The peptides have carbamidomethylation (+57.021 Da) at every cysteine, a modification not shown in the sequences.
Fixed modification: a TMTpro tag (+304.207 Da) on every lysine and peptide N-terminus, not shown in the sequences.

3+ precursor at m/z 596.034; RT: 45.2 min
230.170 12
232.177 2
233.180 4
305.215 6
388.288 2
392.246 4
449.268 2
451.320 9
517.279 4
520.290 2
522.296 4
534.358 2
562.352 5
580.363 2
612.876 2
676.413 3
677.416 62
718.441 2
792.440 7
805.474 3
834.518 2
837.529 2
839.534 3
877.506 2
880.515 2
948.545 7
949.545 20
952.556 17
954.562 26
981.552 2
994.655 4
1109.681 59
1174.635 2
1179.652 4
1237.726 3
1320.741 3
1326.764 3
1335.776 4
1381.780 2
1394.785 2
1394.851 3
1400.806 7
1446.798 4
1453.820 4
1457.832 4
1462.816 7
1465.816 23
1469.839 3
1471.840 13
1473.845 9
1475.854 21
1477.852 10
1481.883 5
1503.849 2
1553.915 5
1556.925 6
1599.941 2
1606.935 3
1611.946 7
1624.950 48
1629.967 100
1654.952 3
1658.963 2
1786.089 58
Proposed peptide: SGLKDPEK - 0.99
Elemental formula: C61[13C]21H139N13[15N]6O23 | Intensity explained: 35% | Source protein: D-beta-hydroxybutyrate dehydrogenase, mitochondrial (Bdh1, P29147) | Neutral mass: 1785.080 Da | Residues whose order the peaks leave open: none
Fragment ions: tag ion (305.215) | b1 (392.246) | b2 (449.268) | y1 (451.320) | a3 (534.358) | b3 (562.352) | y2 (580.363) | y5(2+) (612.876) | y3 (677.416) | internal-GLKD (718.441) | y4 (792.440) | b4 (994.655) | b5 (1109.681) | b7 (1335.776) | y7 (1394.851) | parent (1786.089)

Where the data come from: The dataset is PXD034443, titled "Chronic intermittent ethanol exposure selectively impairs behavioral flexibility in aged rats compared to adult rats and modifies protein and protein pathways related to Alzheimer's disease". The sample under study is from Rattus norvegicus. Protease for the digest: trypsin. Instrument: Q Exactive HF.